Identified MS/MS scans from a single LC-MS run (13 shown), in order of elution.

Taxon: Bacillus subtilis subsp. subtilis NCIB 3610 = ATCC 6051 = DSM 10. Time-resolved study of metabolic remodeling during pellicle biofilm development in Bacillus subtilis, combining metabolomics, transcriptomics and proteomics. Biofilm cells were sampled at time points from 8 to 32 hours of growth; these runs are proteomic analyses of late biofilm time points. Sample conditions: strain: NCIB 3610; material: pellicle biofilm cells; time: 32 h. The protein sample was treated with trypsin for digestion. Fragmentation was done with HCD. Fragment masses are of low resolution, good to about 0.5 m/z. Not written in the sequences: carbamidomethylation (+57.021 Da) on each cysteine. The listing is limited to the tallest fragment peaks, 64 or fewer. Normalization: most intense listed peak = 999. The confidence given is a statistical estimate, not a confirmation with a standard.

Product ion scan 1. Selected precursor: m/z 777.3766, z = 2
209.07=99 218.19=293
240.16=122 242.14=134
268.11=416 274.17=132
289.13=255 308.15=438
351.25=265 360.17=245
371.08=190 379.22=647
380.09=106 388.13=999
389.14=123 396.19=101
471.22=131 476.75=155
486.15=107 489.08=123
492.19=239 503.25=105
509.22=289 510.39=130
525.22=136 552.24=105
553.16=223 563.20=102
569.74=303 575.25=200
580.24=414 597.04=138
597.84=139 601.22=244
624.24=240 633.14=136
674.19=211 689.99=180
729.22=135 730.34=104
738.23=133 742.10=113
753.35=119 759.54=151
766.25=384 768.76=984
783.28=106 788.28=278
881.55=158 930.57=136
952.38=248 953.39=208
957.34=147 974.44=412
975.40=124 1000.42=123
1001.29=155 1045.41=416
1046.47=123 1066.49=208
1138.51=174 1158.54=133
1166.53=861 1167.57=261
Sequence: [Gln->pyro-Glu]-QRGALAGENGNDNVR [0.99]
Elemental formula: C61H100N24O24; Share of listed intensity explained: 54%; Observed mass: 1552.739 Da
Labelled peaks: 274.17 [y2]; 388.13 [y3]; 503.25 [y4]; 674.19 [y6]; 788.28 [y7]; 974.44 [y9]; 1045.41 [y10]; 1158.54 [y11]; 268.11 [b2]; 396.19 [b4]; 509.22 [b5]; 580.24 [b6]; 766.25 [b8]; 1166.53 [b12]; 486.15 [y4-NH3]; 957.34 [y9-NH3]; 308.15 [b3-NH3]; 492.19 [b5-NH3]; 563.20 [b6-NH3]; 240.16 [a2]; 552.24 [a6]; 768.76 [precursor-H2O(2+)]; 389.14 [y3 M+1]; 510.39 [b5 M+1]; 975.40 [y9 M+1]; 1046.47 [y10 M+1]; 1167.57 [b12 M+1]

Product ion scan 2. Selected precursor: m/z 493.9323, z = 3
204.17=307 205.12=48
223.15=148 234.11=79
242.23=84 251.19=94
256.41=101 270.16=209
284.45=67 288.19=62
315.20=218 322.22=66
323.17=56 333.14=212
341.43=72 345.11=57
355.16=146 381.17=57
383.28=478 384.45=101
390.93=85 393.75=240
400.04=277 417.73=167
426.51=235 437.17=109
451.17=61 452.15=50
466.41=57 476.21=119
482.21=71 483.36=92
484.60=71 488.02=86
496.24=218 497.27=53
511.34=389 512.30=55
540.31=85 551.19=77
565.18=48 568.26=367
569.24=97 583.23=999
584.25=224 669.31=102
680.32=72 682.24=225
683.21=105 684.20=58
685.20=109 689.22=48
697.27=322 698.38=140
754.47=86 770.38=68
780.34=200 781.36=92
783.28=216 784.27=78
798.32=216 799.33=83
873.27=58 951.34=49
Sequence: RLLQGETVSYEGK [0.99]
Elemental formula: C64H106N18O22; Share of listed intensity explained: 63%; Observed mass: 1478.775 Da
Labelled peaks: 204.17 [y2]; 333.14 [y3]; 496.24 [y4]; 583.23 [y5]; 682.24 [y6]; 783.28 [y7]; 270.16 [b2]; 383.28 [b3]; 511.34 [b4]; 256.41 [b4(2+)]; 568.26 [b5]; 697.27 [b6]; 798.32 [b7]; 476.21 [y9-H2O(2+)]; 680.32 [b6-NH3]; 390.93 [b7-H2O(2+)]; 242.23 [a2]; 355.16 [a3]; 540.31 [a5 or y10-H2O(2+)]; 488.02 [precursor-H2O(3+)]; 384.45 [b3 M+1]; 497.27 [y4 M+1]; 512.30 [b4 M+1]; 569.24 [b5 M+1]; 584.25 [y5 M+1]; 683.21 [y6 M+1]; 698.38 [b6 M+1]; 784.27 [y7 M+1]; 799.33 [b7 M+1]

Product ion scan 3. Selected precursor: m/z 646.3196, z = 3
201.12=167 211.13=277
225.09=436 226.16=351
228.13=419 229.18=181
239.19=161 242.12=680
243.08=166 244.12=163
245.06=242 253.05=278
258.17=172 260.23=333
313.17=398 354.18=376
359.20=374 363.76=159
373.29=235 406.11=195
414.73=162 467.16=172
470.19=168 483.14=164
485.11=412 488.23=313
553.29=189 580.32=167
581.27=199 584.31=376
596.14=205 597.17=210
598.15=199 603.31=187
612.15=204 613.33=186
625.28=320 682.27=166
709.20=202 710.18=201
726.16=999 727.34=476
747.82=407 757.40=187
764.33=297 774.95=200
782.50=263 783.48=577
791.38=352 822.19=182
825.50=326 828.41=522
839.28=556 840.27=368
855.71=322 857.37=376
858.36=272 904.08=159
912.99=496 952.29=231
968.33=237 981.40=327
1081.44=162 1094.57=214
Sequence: LNESHEELQMTHDLLK [0.99]
Elemental formula: C82H133N23O29S; Share of listed intensity explained: 33%; Observed mass: 1935.937 Da
Labelled peaks: 260.23 [y2]; 373.29 [y3]; 488.23 [y4]; 625.28 [y5]; 313.17 [y5(2+)]; 363.76 [y6(2+)]; 857.37 [y7]; 747.82 [y12(2+)]; 791.38 [y13(2+)]; 855.71 [y14(2+)]; 228.13 [b2]; 581.27 [b5]; 952.29 [b8]; 242.12 [y2-H2O]; 470.19 [y4-H2O]; 211.13 [b2-NH3]; 597.17 [b10-H2O(2+)]; 682.27 [a6]; 839.28 [b7 or b14(2+)]

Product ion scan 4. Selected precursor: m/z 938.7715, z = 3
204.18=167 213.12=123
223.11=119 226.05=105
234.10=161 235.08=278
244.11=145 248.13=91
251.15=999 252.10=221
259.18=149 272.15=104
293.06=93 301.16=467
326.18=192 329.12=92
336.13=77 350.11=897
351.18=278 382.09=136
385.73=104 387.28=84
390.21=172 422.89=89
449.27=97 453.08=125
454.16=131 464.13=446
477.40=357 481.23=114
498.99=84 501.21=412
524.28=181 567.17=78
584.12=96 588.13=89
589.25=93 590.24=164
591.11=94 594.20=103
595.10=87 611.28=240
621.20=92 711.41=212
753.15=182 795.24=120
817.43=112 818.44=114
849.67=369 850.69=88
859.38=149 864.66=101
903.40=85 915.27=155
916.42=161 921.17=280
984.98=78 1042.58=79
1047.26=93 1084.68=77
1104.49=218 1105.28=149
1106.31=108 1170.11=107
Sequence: SGNPDIM[Oxidation]DGVDPHM[Oxidation]VIGAGTEVISGEGK [0.90]
Elemental formula: C116H188N32O45S2; Share of listed intensity explained: 22%; Observed mass: 2813.293 Da
Labelled peaks: 204.18 [y2]; 390.21 [y4]; 477.40 [y5]; 590.24 [y6]; 818.44 [y8]; 524.28 [y11(2+)]; 1104.49 [y12]; 849.67 [y17(2+)]; 984.98 [y20(2+)]; 1042.58 [y21(2+)]; 259.18 [b3]; 584.12 [b6]; 903.40 [b9]; 336.13 [y7-H2O(2+)]; 454.16 [b5-NH3]; 567.17 [b6-NH3]

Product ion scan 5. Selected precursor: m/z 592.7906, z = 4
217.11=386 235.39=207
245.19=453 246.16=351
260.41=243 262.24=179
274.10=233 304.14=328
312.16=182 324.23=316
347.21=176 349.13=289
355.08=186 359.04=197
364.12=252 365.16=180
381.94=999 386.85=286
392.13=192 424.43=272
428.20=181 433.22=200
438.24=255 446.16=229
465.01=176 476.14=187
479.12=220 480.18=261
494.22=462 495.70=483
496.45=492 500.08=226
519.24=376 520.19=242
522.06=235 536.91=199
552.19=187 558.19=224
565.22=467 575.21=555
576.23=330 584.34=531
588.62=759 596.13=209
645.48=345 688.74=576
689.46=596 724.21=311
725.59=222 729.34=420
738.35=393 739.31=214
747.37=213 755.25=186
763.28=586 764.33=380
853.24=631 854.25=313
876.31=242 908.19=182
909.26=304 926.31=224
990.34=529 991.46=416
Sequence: QGLTHQDIVSWIHEQYEER [0.99]
Elemental formula: C104H154N30O34; Share of listed intensity explained: 26%; Observed mass: 2367.133 Da
Labelled peaks: 304.14 [y2]; 433.22 [y3]; 596.13 [y4]; 724.21 [y5]; 853.24 [y6]; 990.34 [y7]; 552.19 [y8(2+)]; 645.48 [y9(2+)]; 688.74 [y10(2+)]; 738.35 [y11(2+)]; 876.31 [b8-NH3]; 588.62 [precursor-H2O(4+)]; 854.25 [y6 M+1]; 991.46 [y7 M+1]

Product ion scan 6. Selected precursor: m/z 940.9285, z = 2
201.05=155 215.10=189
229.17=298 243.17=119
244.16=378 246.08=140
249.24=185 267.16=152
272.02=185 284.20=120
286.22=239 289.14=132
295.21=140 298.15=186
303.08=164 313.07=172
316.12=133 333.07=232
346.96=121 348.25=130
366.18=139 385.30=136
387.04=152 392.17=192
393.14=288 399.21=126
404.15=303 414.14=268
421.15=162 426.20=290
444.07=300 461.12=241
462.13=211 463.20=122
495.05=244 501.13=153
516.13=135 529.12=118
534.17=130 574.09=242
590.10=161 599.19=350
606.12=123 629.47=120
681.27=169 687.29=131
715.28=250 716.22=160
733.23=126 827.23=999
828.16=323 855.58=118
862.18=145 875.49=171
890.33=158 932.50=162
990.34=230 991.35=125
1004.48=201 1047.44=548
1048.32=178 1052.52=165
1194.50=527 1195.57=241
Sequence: GLDQCLFGYPMHEWK [0.99]
Elemental formula: C86H121N21O23S2; Share of listed intensity explained: 34%; Observed mass: 1879.842 Da
Labelled peaks: 333.07 [y2]; 462.13 [y3]; 599.19 [y4]; 827.23 [y6]; 990.34 [y7]; 1047.44 [y8]; 1194.50 [y9]; 414.14 [b4]; 574.09 [b5]; 687.29 [b6]; 828.16 [y6 M+1]; 991.35 [y7 M+1]; 1048.32 [y8 M+1]; 1195.57 [y9 M+1]

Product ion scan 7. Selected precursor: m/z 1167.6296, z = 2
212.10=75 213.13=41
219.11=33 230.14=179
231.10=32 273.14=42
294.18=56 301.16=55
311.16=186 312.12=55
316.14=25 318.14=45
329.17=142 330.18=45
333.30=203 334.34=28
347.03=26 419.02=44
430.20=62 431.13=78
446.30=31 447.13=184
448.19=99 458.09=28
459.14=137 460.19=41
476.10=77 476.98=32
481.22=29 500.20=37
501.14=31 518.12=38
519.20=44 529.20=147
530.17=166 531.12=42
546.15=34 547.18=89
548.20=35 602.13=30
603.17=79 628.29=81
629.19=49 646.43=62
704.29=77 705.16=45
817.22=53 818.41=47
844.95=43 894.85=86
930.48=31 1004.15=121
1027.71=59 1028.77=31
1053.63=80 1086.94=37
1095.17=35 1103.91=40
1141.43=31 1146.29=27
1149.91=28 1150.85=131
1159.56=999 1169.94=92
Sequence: QTVFAVSTSETRPILTGVNWK [0.99]
Elemental formula: C105H168N28O32; Share of listed intensity explained: 69%; Observed mass: 2333.245 Da
Labelled peaks: 333.30 [y2]; 447.13 [y3]; 546.15 [y4]; 603.17 [y5]; 704.29 [y6]; 930.48 [y8]; 1027.71 [y9]; 844.95 [y15(2+)]; 230.14 [b2]; 329.17 [b3]; 476.10 [b4]; 547.18 [b5]; 646.43 [b6]; 316.14 [y2-NH3]; 430.20 [y3-NH3]; 212.10 [b2-H2O]; 311.16 [b3-H2O]; 458.09 [b4-H2O]; 459.14 [b4-NH3]; 530.17 [b5-NH3]; 628.29 [b6-H2O]; 301.16 [a3]; 519.20 [a5]; 529.20 [b5-H2O or y4-NH3]; 894.85 [y16(2+) or b17(2+)]; 1159.56 [precursor-NH3(2+)]; 460.19 [b4-NH3 M+1]; 476.98 [b4 M+1]; 531.12 [b5-NH3 M+1]; 548.20 [b5 M+1]; 705.16 [y6 M+1]; 1028.77 [y9 M+1]

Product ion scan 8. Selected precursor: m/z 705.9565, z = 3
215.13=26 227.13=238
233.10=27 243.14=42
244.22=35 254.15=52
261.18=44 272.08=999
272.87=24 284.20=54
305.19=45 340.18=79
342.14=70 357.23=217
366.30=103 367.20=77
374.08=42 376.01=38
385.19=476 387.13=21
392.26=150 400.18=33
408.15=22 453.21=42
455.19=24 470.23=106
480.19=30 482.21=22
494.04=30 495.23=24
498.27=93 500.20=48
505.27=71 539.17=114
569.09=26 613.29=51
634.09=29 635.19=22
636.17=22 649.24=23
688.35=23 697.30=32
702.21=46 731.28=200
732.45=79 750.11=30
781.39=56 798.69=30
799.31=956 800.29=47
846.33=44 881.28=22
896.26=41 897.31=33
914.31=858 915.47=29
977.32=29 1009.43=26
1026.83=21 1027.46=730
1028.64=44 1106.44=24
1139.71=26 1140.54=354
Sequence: MDENMEFLEMDPEMAQR [0.90]
Elemental formula: C86H134N22O32S4; Share of listed intensity explained: 12%; Observed mass: 2114.848 Da
Labelled peaks: 374.08 [y3]; 505.27 [y4]; 731.28 [y6]; 366.30 [y6(2+)]; 846.33 [y7]; 977.32 [y8]; 1106.44 [y9]; 376.01 [b3]; 750.11 [b6]; 357.23 [y3-NH3]; 732.45 [y6 M+1]

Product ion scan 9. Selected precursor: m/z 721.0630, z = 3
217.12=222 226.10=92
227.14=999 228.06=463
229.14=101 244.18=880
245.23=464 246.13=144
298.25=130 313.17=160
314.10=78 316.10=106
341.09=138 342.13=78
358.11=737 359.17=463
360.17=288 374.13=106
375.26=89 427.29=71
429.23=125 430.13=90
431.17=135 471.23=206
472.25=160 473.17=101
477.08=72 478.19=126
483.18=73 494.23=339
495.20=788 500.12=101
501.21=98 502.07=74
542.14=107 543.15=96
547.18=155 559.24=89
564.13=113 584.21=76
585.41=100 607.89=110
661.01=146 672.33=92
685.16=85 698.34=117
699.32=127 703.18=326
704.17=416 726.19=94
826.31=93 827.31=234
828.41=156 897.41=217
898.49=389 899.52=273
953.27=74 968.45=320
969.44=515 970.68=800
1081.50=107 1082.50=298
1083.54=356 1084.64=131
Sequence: VLDKPISELSFLM[Oxidation]IGAGGAAR [0.90]
Elemental formula: C96H161N25O29S; Share of listed intensity explained: 6%; Observed mass: 2160.167 Da
Labelled peaks: 374.13 [y4]; 431.17 [y5]; 559.24 [y7]; 672.33 [y8]; 584.21 [y12(2+)]; 1082.50 [b10]; 542.14 [b10(2+) or y7-NH3]

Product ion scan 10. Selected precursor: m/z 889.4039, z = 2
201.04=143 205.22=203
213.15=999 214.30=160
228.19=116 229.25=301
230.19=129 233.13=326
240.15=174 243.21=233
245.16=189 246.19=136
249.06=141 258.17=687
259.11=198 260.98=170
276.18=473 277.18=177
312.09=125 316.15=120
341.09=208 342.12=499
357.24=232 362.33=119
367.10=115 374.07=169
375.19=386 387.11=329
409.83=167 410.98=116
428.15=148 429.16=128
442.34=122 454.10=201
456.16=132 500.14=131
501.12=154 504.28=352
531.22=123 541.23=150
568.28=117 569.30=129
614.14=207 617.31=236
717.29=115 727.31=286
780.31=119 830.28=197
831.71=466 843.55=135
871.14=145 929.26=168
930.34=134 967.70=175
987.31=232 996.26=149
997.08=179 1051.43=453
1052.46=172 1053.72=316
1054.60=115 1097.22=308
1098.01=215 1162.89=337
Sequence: AWELNLPAGDLSTM[Oxidation]ED [0.90]
Elemental formula: C76H116N18O29S; Share of listed intensity explained: 17%; Observed mass: 1776.793 Da
Labelled peaks: 1051.43 [y10]; 258.17 [b2]; 387.11 [b3]; 500.14 [b4]; 614.14 [b5]; 727.31 [b6]; 240.15 [b2-H2O]; 1052.46 [y10 M+1]

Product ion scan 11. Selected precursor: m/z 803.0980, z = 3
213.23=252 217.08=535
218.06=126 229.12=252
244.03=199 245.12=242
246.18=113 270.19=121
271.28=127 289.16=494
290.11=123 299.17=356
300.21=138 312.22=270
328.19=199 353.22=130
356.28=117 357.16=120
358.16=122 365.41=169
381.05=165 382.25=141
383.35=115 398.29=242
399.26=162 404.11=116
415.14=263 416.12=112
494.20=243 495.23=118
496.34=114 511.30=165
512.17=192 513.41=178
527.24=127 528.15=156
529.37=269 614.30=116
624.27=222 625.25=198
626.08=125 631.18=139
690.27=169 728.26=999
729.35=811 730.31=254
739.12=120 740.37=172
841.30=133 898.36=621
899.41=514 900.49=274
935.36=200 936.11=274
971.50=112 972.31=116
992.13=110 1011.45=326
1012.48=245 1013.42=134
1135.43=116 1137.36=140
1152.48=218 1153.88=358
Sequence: QGIVLIDQNGNPFLGLPNIDNR [0.99]
Elemental formula: C106H171N31O33; Share of listed intensity explained: 32%; Observed mass: 2406.272 Da
Labelled peaks: 289.16 [y2]; 404.11 [y3]; 631.18 [y5]; 728.26 [y6]; 841.30 [y7]; 898.36 [y8]; 1011.45 [y9]; 299.17 [b3]; 398.29 [b4]; 511.30 [b5]; 624.27 [b6]; 1152.48 [b11]; 494.20 [b5-NH3]; 1012.48 [y9 M+1]

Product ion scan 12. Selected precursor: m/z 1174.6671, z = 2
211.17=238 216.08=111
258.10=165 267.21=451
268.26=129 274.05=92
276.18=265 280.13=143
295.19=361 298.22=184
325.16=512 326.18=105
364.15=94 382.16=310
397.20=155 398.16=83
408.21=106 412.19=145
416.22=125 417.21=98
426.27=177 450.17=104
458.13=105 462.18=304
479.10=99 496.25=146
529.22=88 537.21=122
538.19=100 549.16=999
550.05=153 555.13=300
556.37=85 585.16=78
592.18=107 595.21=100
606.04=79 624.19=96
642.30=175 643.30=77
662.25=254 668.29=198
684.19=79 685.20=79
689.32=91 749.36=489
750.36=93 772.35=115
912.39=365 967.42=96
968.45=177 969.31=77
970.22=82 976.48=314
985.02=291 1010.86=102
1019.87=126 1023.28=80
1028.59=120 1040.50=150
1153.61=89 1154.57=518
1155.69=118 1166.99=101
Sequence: TSPLGEVVWINGQPVEIIGVLK [0.90]
Elemental formula: C109H178N26O31; Share of listed intensity explained: 8%; Observed mass: 2347.320 Da
Labelled peaks: 416.22 [y4]; 529.22 [y5]; 642.30 [y6]; 967.42 [y9]; 585.16 [b6]; 684.19 [b7]; 258.10 [a3]; 643.30 [y6 M+1]

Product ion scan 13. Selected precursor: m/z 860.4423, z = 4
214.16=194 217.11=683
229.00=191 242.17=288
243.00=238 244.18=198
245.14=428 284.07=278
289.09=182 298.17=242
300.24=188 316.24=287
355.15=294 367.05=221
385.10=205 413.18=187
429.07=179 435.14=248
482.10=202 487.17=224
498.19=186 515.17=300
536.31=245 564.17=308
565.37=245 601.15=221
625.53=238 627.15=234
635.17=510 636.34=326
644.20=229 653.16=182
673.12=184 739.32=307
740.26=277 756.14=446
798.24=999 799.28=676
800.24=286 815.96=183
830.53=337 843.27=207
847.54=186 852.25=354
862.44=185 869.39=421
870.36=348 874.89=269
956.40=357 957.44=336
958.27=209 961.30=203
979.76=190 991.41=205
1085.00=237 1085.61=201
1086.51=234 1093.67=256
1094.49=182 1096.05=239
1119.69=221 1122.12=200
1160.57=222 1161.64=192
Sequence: QILCQLLPVSYAFHSSLIDPAESAYAEFLR [0.90]
Elemental formula: C158H240N38O46S; Share of listed intensity explained: 29%; Observed mass: 3437.740 Da
Labelled peaks: 435.14 [y3]; 564.17 [y4]; 635.17 [y5]; 798.24 [y6]; 956.40 [y8]; 242.17 [b2]; 355.15 [b3]; 515.17 [b4]; 979.76 [b17(2+)]; 1093.67 [b19(2+)]; 498.19 [b4-NH3]; 739.32 [b6-NH3]; 214.16 [a2]; 487.17 [a4]; 869.39 [y7 or b7]